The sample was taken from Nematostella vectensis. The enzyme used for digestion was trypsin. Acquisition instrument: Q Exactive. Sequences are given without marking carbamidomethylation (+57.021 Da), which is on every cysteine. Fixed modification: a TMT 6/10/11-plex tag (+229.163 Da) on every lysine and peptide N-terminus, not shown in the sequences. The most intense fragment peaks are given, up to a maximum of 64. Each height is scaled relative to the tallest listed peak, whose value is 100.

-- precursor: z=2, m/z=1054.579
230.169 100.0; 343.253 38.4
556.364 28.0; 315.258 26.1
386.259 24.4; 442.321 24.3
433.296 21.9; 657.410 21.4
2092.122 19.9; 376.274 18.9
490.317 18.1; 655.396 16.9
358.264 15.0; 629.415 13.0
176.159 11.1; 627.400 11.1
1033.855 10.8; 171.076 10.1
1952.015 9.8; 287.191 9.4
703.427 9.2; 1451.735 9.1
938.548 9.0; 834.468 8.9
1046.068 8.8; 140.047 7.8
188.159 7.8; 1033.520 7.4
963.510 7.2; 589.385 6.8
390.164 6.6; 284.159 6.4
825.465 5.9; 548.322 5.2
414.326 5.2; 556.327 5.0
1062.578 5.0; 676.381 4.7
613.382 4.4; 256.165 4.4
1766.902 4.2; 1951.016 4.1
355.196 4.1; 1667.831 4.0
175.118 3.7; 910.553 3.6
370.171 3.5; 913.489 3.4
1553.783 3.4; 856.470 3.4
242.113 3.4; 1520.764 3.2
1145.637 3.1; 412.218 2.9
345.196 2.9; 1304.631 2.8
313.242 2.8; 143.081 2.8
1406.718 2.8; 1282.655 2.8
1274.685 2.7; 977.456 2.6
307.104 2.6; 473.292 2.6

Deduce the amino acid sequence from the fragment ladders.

The neutral mass calculated from the precursor m/z 1054.579 and charge 2+ is 2107.143 Da.

y ladder (C-terminus first), start = water + proton (19.018):
y1 376.274: +357.256 = K(+229.16)
y2 490.317: +114.043 = N
y3 589.385: +99.068 = V
y4 703.427: +114.042 = N
y5 834.468: +131.041 = M
y6 963.510: +129.042 = E
y7 1062.578: +99.068 = V
y? 1451.735: +389.157 = a gap, left open
Step from the last y ion to MH+: 656.42 = a gap, left open

From a start of one proton (1.007), the b ions read from the N-terminal end:
b1 343.253: +342.246 = L/I with the terminal +229.16
b2 442.321: +99.068 = V
b3 556.364: +114.043 = N
b4 657.410: +101.046 = T
b? 1145.637: +488.227 = a gap, left open
b? 1274.685: +129.048 = E

From these steps alone: LVNT[389.157]VEMNVNK. Each L may be isoleucine.

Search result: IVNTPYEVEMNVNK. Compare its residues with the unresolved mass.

389.157 Da is PYE, whose residues add up to 389.159.
Calculated mass 2107.139 Da; observed 2107.143 Da.

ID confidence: secure, 99%
Matched peaks:
| m/z | ion |
|---|---|
| 230.169 | cleaved tag |
| 343.253 | b1 |
| 556.364 | b3 |
| 315.258 | a1 |
| 442.321 | b2 |
| 657.410 | b4 |
| 376.274 | y1 |
| 490.317 | y2 |
| 358.264 | y1-H2O |
| 629.415 | a4 |
| 703.427 | y4 |
| 1451.735 | y10 |
| 834.468 | y5 |
| 1046.068 | precursor-NH3++ |
| 963.510 | y6 |
| 589.385 | y3 |
| 390.164 | internal PYE |
| 414.326 | a2 |
| 1062.578 | y7 |
| 1145.637 | b8 |
| 412.218 | internal VNTP |
| 1274.685 | b9 |
| 473.292 | y2-NH3 |